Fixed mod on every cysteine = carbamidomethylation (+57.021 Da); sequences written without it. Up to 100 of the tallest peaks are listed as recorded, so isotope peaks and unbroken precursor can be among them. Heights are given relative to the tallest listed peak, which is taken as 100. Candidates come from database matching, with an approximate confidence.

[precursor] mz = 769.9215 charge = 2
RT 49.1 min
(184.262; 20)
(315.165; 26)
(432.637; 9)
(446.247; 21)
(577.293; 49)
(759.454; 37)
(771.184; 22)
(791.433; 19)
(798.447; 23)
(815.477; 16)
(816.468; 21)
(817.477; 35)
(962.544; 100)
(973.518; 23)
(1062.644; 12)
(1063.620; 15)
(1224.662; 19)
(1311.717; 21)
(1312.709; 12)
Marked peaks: 962.54 y9, 577.29 b5, 315.17 b3, 798.45 y8-NH3, 1311.72 y12, 1224.66 y11, 815.48 y8, 1312.71 y12+i
Proposed peptide: NISYVFGGAQNLKK (0.90)
Chemical formula: C70H111N19O20
Theoretical neutral mass: 1537.8253 Da
Share of listed intensity explained: 53%
Bonds covered: 4 of 13
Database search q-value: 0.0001
Source protein: Polysaccharide biosynthesis protein (Fjoh_0345, A5FN40)
Position in protein: 65-78
Taxon: Flavobacterium johnsoniae
Observed mass: 1537.828 Da

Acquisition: Sample source (organism): Flavobacterium johnsoniae. Recorded for this sample: medium: CYE medium. Proteins were proteolysed with trypsin. MS used: timsTOF Pro.